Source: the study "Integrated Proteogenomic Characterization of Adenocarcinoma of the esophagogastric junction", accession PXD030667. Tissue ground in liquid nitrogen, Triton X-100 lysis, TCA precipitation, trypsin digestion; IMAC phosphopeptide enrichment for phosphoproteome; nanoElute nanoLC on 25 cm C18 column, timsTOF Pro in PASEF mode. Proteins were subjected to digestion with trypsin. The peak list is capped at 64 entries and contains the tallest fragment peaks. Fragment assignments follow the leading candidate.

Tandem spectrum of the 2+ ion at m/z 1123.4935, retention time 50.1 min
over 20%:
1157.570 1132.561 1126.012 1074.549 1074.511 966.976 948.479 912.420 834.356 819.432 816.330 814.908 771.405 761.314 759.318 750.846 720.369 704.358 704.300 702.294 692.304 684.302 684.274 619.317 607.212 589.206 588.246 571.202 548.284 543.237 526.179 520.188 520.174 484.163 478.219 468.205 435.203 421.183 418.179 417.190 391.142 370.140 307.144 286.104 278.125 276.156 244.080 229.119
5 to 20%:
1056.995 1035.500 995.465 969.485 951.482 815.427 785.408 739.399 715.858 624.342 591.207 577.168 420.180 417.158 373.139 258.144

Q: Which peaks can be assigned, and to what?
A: {"y2": 307.144, "y3": 435.203, "y4": 548.284, "y5": 619.317, "y6": 720.369, "y7": 819.432, "y8": 948.479, "y9": 1035.500, "y10": 1132.561, "b5": 520.188, "b6": 607.212, "b9": 834.356, "y3-H2O": 417.190, "y3-NH3": 418.179, "y15-H3PO4++": 771.405, "y16-H3PO4++": 814.908, "y17-H2O++": 912.420, "b3-H2O": 286.104, "b6-H2O": 589.206, "b7-H2O": 702.294, "b8-H2O": 759.318, "b9-H2O": 816.330, "precursor-H3PO4++": 1074.511, "internal EV": 229.119, "internal SLG": 258.144, "internal STDS": 391.142}

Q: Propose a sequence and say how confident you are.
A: SESTDSLGGLS[+79.9663]PSEVTAIQC[+57.0215]K (confidence 90%) / SESTDS[+79.9663]LGGLSPSEVTAIQC[+57.0215]K (confidence 5%)
The doubt is over which residue is modified.

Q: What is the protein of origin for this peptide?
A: Germinal-center associated nuclear protein (MCM3AP, O60318), residues 420 to 440.